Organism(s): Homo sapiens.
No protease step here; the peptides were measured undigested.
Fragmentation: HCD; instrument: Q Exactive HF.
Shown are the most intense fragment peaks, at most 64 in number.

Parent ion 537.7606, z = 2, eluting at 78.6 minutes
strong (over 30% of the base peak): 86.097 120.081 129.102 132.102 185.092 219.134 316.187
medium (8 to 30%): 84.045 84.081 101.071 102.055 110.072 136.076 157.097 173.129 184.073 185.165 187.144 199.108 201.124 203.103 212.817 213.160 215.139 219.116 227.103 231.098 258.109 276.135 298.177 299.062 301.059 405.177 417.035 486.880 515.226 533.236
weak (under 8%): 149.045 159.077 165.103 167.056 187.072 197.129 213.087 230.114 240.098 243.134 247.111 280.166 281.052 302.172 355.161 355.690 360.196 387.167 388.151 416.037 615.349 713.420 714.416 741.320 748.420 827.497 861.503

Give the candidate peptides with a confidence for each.
1. QEFQPEPSL | secure

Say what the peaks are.
* 86.097 = immonium L/I
* 316.187 = y3
* 132.102 = y1
* 219.134 = y2
* 120.081 = immonium F
* 185.092 = internal PS
* 84.045 = immonium E-H2O
* 276.135 = internal FQ
* 102.055 = immonium E
* 101.071 = a1
* 227.103 = internal PE
* 298.177 = y3-H2O
* 515.226 = b4-H2O
* 533.236 = b4
* 405.177 = b3
* 157.097 = internal PS-CO
* 258.109 = b2
* 201.124 = y2-H2O
* 199.108 = internal PE-CO
* 355.161 = internal QPE
* 240.098 = b2-H2O
* 387.167 = b3-H2O
* 388.151 = b3-NH3
* 230.114 = a2
* 741.320 = b6-H2O

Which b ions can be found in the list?
b2, b3 and b4.

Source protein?
Leucine-rich repeat and calponin homology domain-containing protein 1 (LRCH1, Q9Y2L9), residues 378 to 386.

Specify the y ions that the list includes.
y1, y2 and y3.

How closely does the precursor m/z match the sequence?
The theoretical value, m/z 537.7587, yields a relative error of +3.4 ppm.